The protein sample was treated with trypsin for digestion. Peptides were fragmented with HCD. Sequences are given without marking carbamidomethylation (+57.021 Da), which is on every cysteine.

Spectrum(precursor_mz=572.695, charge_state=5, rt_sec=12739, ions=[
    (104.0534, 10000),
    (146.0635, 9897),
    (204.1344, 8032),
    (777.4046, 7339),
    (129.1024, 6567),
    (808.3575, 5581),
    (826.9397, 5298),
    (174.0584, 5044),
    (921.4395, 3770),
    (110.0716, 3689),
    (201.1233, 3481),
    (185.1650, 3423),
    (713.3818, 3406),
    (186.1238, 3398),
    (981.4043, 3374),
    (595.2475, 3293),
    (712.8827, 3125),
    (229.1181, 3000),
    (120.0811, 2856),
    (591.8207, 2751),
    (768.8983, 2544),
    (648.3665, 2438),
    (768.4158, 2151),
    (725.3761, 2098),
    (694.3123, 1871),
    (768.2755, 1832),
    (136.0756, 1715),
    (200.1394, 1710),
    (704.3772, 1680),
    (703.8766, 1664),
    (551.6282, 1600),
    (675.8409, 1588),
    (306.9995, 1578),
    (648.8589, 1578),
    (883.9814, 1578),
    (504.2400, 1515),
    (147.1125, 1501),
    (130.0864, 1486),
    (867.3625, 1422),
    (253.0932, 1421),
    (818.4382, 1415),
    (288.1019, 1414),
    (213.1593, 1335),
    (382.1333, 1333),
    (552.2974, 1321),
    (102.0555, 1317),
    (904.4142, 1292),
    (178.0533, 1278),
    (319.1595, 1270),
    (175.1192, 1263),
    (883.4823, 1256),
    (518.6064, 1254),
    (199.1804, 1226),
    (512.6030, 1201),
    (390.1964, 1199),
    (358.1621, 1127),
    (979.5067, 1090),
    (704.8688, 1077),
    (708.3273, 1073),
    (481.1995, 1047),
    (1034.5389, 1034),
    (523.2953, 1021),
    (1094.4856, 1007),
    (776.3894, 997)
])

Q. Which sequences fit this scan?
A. [Acetyl]-MNVDHEVNLLVEEIHRLGSKNADGK 99%

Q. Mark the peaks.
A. {"Imm-E": 102.0555, "Imm-M": 104.0534, "Imm-H": 110.0716, "y1-H2O": 129.1024, "y1-NH3": 130.0864, "a1": 146.0635, "y1": 147.1125, "b1": 174.0584, "int(LV-CO)": 185.1650, "y2-H2O": 186.1238, "int(EV-CO)": 201.1233, "y2": 204.1344, "int(LV)": 213.1593, "int(EV)": 229.1181, "int(DH)": 253.0932, "b2": 288.1019, "y3": 319.1595, "int(VEE)": 358.1621, "int(DHE)": 382.1333, "y4": 390.1964, "y5": 504.2400, "y14+++": 518.6064, "y10++": 523.2953, "y15+++": 551.6282, "y11++": 591.8207, "y12++": 648.3665, "y13-H2O++": 703.8766, "y13-NH3++": 704.3772, "y13++": 712.8827, "y13++ M+1": 713.3818, "y14-NH3++": 768.8983, "y8": 776.3894, "y14++": 777.4046, "y15++": 826.9397, "b7": 867.3625, "y16++": 883.4823, "y16++ M+1": 883.9814, "b8": 981.4043, "b9": 1094.4856}

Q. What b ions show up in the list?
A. b1, b2, b7, b8 and b9.

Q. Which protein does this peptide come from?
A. Costars family protein ABRACL (ABRACL, Q9P1F3), residues 1 to 25.

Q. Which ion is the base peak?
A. The annotation at m/z 104.0534 is Imm-M, which stands for the immonium ion of methionine.

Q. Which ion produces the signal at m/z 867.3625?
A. That peak, m/z 867.3625, is b7: the first 7 residues (MNVDHEV), charge 1+.